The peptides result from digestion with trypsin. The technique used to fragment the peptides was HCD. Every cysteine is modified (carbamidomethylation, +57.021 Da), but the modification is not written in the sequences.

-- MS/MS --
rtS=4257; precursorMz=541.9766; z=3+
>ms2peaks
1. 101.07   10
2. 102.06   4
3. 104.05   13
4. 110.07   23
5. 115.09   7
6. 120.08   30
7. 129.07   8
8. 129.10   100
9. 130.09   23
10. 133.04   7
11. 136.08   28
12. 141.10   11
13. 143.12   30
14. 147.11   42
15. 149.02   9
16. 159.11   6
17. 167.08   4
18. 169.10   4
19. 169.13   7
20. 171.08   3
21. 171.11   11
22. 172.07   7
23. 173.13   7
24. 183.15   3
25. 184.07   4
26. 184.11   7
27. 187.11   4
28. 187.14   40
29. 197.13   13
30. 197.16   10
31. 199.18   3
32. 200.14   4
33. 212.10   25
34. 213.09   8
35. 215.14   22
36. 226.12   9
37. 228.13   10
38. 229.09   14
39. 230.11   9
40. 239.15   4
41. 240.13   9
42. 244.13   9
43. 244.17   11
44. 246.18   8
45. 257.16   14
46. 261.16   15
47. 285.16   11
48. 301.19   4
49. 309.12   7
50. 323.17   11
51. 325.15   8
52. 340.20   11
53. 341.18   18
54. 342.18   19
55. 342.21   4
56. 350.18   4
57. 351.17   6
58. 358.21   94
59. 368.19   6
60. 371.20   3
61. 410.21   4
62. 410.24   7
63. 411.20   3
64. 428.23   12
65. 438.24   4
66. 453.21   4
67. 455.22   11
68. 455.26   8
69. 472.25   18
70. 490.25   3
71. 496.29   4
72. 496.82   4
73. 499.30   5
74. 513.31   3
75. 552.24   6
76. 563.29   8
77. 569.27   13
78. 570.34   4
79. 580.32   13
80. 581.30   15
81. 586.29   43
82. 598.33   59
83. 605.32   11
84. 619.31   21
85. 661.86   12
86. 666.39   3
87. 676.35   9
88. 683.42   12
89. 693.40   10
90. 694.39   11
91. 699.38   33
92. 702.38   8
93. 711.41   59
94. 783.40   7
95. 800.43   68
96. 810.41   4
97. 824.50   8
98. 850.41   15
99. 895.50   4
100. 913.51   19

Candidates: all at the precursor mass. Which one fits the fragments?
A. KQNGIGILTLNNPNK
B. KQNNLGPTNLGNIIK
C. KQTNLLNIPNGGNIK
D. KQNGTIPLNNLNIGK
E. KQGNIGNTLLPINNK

A fits best. Looking at matched b and y ions, we get 14 for A, 7 for B, 5 for C, 5 for D and 5 for E.

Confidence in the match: 0.99
Explained peaks: {"y1+": 147.11, "y2+": 261.16, "y3+": 358.21, "y4+": 472.25, "y5+": 586.29, "y6+": 699.38, "y7+": 800.43, "y8+": 913.51, "b2+": 257.16, "b3+": 371.20, "b4+": 428.23, "b6+": 598.33, "b7+": 711.41, "b8+": 824.50, "y1-H2O+": 129.10, "y1-NH3+": 130.09, "y2-NH3+": 244.13, "y3-H2O+": 340.20, "y3-NH3+": 341.18, "y4-NH3+": 455.22, "y5-NH3+": 569.27, "y7-NH3+": 783.40, "y8-H2O+": 895.50, "b2-H2O+": 239.15, "b2-NH3+": 240.13, "b2-H2O++": 120.08, "b4-NH3+": 411.20, "b6-H2O+": 580.32, "b6-NH3+": 581.30, "b7-H2O+": 693.40, "b7-NH3+": 694.39, "a6+": 570.34, "a7+": 683.42, "internal GI-CO": 143.12, "internal GI": 171.11, "internal NG": 172.07, "internal NP-CO": 184.11, "internal LT-CO": 187.14, "internal LT-H2O": 197.13, "internal LN-CO": 200.14, "internal NP": 212.10, "internal LT": 215.14, "internal LN": 228.13, "internal NN": 229.09, "internal NGI": 285.16, "internal LNN": 342.18, "immonium Q": 101.07}